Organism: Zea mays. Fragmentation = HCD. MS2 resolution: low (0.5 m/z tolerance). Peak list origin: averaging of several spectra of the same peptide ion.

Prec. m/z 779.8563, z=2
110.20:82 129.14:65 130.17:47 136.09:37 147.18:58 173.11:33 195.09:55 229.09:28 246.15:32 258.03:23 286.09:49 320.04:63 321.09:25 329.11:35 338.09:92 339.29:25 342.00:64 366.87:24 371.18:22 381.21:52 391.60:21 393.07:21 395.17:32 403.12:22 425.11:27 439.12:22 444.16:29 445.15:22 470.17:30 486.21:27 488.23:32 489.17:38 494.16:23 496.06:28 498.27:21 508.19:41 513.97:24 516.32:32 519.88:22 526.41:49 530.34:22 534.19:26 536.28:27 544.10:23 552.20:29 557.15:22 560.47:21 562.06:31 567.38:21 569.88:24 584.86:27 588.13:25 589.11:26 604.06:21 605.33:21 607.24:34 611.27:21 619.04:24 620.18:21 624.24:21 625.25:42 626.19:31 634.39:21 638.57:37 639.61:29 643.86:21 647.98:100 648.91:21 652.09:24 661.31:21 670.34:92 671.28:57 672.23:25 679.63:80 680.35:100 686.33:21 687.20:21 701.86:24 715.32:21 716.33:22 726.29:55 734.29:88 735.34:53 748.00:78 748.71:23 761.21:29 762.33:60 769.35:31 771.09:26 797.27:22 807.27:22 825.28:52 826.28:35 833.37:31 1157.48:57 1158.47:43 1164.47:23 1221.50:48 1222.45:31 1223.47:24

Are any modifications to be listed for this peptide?
Yes. Modification list: oxidation on M12.

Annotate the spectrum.
  110.20 imm. H
  147.18 y1
  173.11 a2
  229.09 y2-NH3
  246.15 y2
  338.09 b3
  393.07 y3
  395.17 b4
  508.19 y4
  611.27 b6
  716.33 y6-H2O
  726.29 b7
  734.29 y6
  735.34 y6 isotope
  771.09 precursor-H2O++
  807.27 b8-H2O
  825.28 b8
  826.28 b8 isotope
  833.37 y7
  1164.47 y10
  1221.50 y11
  1222.45 y11 isotope

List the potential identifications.
1. SLHGTDDVPEDM[Oxidation]VK, 0.99

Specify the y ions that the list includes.
y1, y2, y3, y4, y6, y7, y10 and y11.

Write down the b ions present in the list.
b3, b4, b6, b7 and b8.